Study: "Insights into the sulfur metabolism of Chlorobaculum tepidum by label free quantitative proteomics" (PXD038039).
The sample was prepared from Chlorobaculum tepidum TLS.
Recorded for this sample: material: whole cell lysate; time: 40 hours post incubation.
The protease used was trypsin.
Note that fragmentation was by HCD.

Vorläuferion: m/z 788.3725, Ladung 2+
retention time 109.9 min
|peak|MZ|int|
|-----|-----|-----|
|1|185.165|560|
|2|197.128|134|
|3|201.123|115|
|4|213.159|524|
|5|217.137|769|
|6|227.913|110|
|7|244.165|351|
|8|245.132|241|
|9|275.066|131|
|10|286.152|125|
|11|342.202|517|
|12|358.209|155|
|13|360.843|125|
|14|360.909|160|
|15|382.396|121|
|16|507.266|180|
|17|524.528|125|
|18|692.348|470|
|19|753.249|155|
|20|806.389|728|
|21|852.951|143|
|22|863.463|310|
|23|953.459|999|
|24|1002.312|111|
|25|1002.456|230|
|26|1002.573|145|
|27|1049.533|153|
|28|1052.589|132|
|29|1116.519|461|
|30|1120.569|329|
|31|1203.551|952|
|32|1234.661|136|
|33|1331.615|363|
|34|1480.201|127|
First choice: MLQSYFNGQGFQR
Confidence in the match: very high
Formula: C70H102N20O20S
Precursor mass error: +0.3 ppm
Bond coverage: 7 of 12
From protein: Magnesium protoporphyrin IX methyltransferase (bchM, Q8KB38)
Position in protein: 14-26
Assigned peaks:
217.137,a2
245.132,b2
286.152,y2-NH3
507.266,y4
692.348,y6
806.389,y7
953.459,y8
1116.519,y9
1203.551,y10
1331.615,y11
Further peaks fit a co-eluting peptide: IVEIADAGTLYANPK (2+, m/z 787.93): b2 213.159, y2 244.165, b3 342.202, y3 358.209, y8 863.463, y11 1120.569